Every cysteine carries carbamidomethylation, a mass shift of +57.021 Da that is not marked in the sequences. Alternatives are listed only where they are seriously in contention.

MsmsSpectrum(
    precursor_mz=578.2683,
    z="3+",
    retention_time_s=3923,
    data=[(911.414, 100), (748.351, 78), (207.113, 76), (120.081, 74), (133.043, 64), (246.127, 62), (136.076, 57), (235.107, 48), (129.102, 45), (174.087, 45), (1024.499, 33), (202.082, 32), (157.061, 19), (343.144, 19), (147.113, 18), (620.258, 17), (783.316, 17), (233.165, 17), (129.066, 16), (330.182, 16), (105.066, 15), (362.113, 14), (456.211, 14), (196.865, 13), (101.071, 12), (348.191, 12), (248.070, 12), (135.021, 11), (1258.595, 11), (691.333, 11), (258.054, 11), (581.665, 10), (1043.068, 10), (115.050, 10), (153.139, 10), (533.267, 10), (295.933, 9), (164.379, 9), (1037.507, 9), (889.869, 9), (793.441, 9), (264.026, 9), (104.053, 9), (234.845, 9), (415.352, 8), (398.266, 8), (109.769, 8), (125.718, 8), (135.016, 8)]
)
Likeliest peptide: NSCISFIYGGCRGNK
Probability correct: 0.99
Chemical formula: C72H113N23O23S2; Error: +0.6 ppm; Backbone bonds with an ion: 8 of 14; Protein match: Kunitz-type protease inhibitor 2 (Spint2, Q9WU03)
Assigned peaks: 911.414: y8, 748.351: y7, 207.113: int. SF-CO, 120.081: imm F, 133.043: imm C(cam), 136.076: imm Y, 235.107: int. SF, 129.102: y1-H2O, 174.087: a2, 1024.499: y9, 202.082: b2, 147.113: y1, 330.182: int. ISF-H2O, 362.113: b3, 456.211: y8(2+), 348.191: int. ISF, 248.070: int. SC, 1258.595: y11, 691.333: y6, 115.050: int. GG

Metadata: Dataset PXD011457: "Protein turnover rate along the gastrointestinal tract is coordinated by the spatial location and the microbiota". This sample is of Mus musculus origin. Sample conditions: fraction: SAX fraction pH 11. Protein cleavage by trypsin. Acquired with HCD fragmentation.